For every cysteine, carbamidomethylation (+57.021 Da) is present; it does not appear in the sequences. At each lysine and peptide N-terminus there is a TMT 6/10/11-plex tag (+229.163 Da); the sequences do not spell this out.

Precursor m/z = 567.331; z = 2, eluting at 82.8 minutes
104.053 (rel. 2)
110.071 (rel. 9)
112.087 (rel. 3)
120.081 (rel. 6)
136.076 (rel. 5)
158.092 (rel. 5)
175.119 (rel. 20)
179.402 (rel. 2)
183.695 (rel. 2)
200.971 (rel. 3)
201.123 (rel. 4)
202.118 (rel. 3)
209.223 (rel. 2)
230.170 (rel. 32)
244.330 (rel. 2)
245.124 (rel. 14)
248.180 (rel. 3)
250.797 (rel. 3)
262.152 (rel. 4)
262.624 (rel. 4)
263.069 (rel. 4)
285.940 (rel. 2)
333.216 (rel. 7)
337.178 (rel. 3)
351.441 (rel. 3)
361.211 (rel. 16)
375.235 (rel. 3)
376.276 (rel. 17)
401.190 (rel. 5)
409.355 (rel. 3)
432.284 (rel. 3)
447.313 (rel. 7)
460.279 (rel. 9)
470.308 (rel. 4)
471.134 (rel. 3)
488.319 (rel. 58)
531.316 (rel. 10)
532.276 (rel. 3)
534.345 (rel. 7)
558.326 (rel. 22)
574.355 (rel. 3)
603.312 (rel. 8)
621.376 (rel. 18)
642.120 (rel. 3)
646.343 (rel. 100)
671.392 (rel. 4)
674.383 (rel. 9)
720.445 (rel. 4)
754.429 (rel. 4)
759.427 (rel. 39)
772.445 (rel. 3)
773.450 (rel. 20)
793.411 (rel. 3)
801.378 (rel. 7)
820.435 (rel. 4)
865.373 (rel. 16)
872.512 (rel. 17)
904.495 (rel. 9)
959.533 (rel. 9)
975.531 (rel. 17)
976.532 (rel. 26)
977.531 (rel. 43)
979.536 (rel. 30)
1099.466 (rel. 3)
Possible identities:
1. MVADIISR, high, 99%
PTMs: only the fixed ones; Intensity explained: 56%; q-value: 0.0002; Species: Felis catus; Neutral mass: 1132.647 Da; Order not fixed by the main ion series: none
Ion assignments:
- b4, 646.343
- y4, 488.319
- b5, 759.427
- tag ion, 230.170
- p-H2O++, 558.326
- y1, 175.119
- y7, 773.450
- b6, 872.512
- b1, 361.211
- y2-NH3, 245.124
- b3, 531.316
- y6, 674.383
- b2, 460.279
- a1, 333.216
- y1-NH3, 158.092
- IS internal, 201.123
- y2, 262.152
- y4-H2O, 470.308
- y3, 375.235
- a2, 432.284
- immonium R-NH3, 112.087
- immonium M, 104.053
Probable second peptide in the scan: GMGGAM(+15.99)DLVSSAK (3+), giving y1 376.276, y2 447.313, b4 532.276, y3 534.345, b5 603.312, y4 621.376, y5 720.445, b7 865.373

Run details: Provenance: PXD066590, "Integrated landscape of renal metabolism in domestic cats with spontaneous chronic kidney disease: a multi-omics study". Source organism: Felis catus. Conditions of this sample: material: kidney medulla. The digestion used trypsin. Instrument = Orbitrap Fusion Lumos.